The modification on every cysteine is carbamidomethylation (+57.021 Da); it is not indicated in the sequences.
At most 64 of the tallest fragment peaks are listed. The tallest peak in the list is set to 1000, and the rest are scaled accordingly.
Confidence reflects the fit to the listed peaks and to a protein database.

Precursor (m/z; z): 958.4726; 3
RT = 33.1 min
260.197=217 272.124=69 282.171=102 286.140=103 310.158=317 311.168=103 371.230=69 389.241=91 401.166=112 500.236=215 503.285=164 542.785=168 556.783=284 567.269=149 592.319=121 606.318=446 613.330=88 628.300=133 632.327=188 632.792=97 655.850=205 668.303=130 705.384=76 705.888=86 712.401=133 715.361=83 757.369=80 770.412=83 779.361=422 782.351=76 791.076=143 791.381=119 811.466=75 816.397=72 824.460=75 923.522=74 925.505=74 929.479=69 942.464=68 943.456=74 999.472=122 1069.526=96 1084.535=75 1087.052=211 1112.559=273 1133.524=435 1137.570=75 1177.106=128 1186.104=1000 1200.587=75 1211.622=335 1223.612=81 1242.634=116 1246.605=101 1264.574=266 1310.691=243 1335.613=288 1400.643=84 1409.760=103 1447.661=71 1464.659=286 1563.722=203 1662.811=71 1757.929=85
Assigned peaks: y2 +LK 260.197; y3 +E 389.241; y4 +N 503.285; y5 +E 632.327; y6 +M[Oxidation] 779.361; y7 +K[Biotin] 1133.524; y7(2+) 567.269; y8 +M 1264.574; y8(2+) 632.792; y9 +A 1335.613; y9(2+) 668.303; y10 +E 1464.659; y11 +V 1563.722; y11(2+) 782.351; y12 +V 1662.811; b3 +VGD 272.124; b4 +E 401.166; b5 +V 500.236; b7 +KE 757.369; b9 +GQ 942.464; b10 +G 999.472; b11 +L 1112.559; b11(2+) 556.783; b12 +V 1211.622; b12(2+) 606.318; b13 +V 1310.691; b13(2+) 655.850; b14 +V 1409.760; b14(2+) 705.384; y3-H2O 371.230; y6-CH4SO 715.361; b14(2+) iso1 705.888
Proposed sequence: VGDEVKEGQGLVVVEAMK[Biotin]M[Oxidation]ENELK
Estimated probability: 0.90
Formula: C122H205N31O42S3
Mass error: -2.1 ppm
Bond coverage: 18 of 23
From protein: Acetyl-CoA carboxylase biotin carboxyl carrier protein subunit (BHS09_05700, A0AAE6FWP3)

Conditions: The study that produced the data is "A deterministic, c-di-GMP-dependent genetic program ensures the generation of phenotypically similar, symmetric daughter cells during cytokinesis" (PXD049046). Species of origin: Myxococcus xanthus. The sample: material: cells; treatment: biotin 100 µM and cephalexin 35 µg/ml; time: 4 h; medium: 1% CTT liquid medium; extract: streptavidin enrichment of biotinylated proteins, on-bead tryptic digest. The protease used was trypsin. Instrument and fragmentation method: Orbitrap Exploris 480, HCD.